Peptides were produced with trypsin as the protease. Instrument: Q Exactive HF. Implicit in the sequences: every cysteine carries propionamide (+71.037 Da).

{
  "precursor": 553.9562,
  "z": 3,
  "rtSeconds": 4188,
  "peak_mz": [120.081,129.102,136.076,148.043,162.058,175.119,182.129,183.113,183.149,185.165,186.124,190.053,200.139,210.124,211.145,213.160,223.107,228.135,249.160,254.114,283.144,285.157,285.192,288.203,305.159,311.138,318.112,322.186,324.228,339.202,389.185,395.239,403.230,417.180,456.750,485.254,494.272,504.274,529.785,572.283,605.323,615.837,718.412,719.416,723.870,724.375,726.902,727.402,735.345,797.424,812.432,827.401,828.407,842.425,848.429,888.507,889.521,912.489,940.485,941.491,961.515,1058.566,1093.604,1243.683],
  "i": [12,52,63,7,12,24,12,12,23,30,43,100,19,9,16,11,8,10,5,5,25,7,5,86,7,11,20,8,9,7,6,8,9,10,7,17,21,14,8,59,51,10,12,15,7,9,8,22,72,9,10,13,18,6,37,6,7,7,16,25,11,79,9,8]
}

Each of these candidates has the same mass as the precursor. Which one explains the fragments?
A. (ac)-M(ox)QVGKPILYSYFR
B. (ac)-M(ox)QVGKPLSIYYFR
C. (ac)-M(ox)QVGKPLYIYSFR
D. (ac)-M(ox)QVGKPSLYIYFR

Answer: A

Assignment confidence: confident, 99%
Peaks accounted for:
120.081  F immonium
136.076  Y immonium
162.058  a1
175.119  y1
183.149  internal PI-CO
186.124  internal GK
190.053  b1
200.139  internal QV-CO
211.145  internal PI
228.135  internal QV
254.114  b2-CH4SO
283.144  internal YF-CO
285.157  internal QVG
285.192  internal VGK
305.159  y2-NH3
311.138  internal YF
318.112  b2
322.186  y2
324.228  internal PIL
389.185  a3
417.180  b3
485.254  y3
529.785  y8^2
572.283  y4
726.902  y12-H2O^2
727.402  y12-NH3^2
735.345  y5
812.432  b7
848.429  y6
961.515  y7
1058.566  y8
1243.683  y10
Looks chimeric with: VLSEHGFGLITTDIR [z=3] - b2 213.160, y2 288.203, y3 403.230, y5 605.323, y6 718.412, b8 827.401, b9 940.485